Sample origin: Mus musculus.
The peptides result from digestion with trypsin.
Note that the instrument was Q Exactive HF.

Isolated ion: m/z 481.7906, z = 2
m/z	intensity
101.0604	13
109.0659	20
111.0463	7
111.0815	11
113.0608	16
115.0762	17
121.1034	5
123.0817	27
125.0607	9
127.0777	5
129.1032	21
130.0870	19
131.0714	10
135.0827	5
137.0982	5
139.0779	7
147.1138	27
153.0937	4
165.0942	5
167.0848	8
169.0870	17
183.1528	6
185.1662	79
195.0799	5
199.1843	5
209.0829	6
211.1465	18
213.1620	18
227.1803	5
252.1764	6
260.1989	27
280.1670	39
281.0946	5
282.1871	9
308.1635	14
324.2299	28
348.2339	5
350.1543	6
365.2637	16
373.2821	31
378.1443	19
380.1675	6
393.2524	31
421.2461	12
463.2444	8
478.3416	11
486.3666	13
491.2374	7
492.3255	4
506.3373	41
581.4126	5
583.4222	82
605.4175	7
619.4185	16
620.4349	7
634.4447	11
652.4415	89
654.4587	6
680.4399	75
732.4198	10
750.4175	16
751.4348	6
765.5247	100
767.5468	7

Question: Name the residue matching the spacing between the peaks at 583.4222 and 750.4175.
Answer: A difference of 166.9953 is observed; it matches serine (S) with phosphorylation, residue mass 166.9984.

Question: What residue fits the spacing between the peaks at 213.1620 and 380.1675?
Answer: The residue matching the gap of 167.0055 is serine (S) with phosphorylation, residue mass 166.9984.

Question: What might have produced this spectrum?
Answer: {"VLS[Phospho]PLIIK": "firm"}

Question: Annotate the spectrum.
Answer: 765.5247 (y7-H3PO4); 652.4415 (y6-H3PO4); 583.4222 (y5); 185.1662 (a2); 373.2821 (y3); 324.2299 (int PLI); 260.1989 (y2); 147.1138 (y1); 129.1032 (y1-H2O); 130.0870 (y1-NH3); 378.1443 (int LS[Phospho]P); 213.1620 (b2); 211.1465 (int PL); 750.4175 (y6); 486.3666 (y4); 732.4198 (y6-H2O); 282.1871 (b3-H3PO4); 605.4175 (b6-H3PO4); 380.1675 (b3); 492.3255 (b5-H3PO4)

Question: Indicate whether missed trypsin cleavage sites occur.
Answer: None were missed.

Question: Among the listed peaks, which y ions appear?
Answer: y1, y2, y3, y4, y5 and y6.

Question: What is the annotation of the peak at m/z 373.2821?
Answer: That peak, m/z 373.2821, is y3: the last 3 residues (IIK), charge 1+.